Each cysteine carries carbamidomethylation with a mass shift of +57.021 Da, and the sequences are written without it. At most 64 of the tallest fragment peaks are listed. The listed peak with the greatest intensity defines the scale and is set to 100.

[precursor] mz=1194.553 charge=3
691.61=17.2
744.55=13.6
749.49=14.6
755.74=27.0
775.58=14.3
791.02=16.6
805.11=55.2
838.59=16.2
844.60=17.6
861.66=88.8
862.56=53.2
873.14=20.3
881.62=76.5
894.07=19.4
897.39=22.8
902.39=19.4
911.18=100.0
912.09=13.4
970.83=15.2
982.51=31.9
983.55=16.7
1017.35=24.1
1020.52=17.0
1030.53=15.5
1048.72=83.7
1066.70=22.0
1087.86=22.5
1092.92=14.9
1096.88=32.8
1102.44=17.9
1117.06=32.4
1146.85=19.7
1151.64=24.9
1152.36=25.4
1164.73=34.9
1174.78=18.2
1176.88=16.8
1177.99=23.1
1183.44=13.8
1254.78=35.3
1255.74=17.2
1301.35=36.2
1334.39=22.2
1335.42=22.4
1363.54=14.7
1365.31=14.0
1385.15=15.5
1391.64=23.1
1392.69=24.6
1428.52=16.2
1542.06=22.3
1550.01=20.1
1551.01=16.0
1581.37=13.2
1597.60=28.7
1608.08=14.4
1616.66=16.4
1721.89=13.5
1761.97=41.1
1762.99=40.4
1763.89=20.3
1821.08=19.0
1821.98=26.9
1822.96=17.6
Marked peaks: y10 982.51, y13 1254.78, y14 1391.64, y16 1550.01, y16(2+) 775.58, y18 1761.97, y18(2+) 881.62, y26(2+) 1334.39, b13(2+) 755.74, b14(2+) 805.11, b15 1721.89, b15(2+) 861.66, b16 1821.08, b16(2+) 911.18, b18(2+) 1017.35, b21(2+) 1164.73, b27(2+) 1428.52, b31(2+) 1616.66, b8-H2O 897.39, y10 13C 983.55, y13 13C 1255.74, y14 13C 1392.69, y16 13C 1551.01, y18 13C 1762.99
Top hit: AYHENNGEGHRDEVIVPDSAHGTNPASASFAGFK - 90%
Mods: none; Calculated mass: 3580.6356 Da; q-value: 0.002; Neutral mass: 3580.637 Da; Order taken from the database: A1-E8, G9-E13, P17-D18, S19-A20, G22-N24, P25-S27, A28-A31, G32-K34

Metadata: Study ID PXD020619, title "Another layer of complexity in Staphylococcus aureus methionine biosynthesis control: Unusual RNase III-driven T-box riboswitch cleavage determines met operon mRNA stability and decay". The sample originates from Staphylococcus aureus subsp. aureus str. Newman. Digestion enzyme: trypsin. Fragment tolerance: 0.5 m/z.